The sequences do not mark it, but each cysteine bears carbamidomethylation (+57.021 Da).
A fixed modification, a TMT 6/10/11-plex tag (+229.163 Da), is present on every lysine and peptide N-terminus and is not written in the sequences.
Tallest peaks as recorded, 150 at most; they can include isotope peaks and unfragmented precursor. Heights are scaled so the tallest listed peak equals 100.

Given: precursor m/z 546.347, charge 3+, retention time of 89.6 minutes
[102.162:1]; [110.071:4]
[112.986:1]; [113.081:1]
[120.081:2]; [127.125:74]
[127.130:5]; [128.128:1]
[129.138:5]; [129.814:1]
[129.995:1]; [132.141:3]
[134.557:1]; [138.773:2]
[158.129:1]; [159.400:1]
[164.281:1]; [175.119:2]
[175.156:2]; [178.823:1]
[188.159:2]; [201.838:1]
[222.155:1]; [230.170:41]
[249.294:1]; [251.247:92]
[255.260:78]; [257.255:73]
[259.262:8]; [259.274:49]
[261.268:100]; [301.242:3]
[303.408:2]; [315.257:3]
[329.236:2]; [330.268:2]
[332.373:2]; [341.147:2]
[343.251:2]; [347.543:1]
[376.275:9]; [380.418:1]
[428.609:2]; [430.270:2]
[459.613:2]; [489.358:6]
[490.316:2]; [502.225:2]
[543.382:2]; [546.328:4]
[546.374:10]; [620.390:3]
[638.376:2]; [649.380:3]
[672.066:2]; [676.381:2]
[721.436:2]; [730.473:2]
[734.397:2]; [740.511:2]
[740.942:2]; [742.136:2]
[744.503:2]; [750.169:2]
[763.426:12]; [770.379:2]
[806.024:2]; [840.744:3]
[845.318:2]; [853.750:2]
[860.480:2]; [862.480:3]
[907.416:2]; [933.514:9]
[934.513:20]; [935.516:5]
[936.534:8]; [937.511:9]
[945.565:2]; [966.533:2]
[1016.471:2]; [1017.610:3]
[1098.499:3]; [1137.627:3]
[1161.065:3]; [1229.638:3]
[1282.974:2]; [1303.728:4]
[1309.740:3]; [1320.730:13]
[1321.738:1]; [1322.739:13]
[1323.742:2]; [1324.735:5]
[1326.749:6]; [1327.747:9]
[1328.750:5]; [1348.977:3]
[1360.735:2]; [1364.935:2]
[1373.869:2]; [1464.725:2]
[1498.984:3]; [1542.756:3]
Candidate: LKSETMIK
Reliability: 0.90
Could also be: none close
PTMs: only the fixed ones | Molecular formula: C65[13C]12H136N13[15N]3O19S | Calculated monoisotopic mass: 1636.0202 Da | Explained intensity: 20% | Bond coverage: 6 of 7 | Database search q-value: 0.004 | Protein: Uncharacterized protein (MGAL_10B058180, A0A8B6GBU1) | Position in protein: 198-205 | Taxon: Mytilus galloprovincialis
Labelled peaks:
127.13  tag reporter
127.13  tag reporter
128.13  tag reporter
129.14  tag reporter
230.17  intact tag
315.26  a1
343.25  b1
376.28  y1
489.36  y2
620.39  y3
721.44  y4
937.51  y6
1017.61  b5

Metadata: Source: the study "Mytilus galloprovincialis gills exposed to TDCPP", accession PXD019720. The sample analysed here came from Mytilus galloprovincialis. The sample was digested using trypsin. Acquired on LTQ Orbitrap Elite.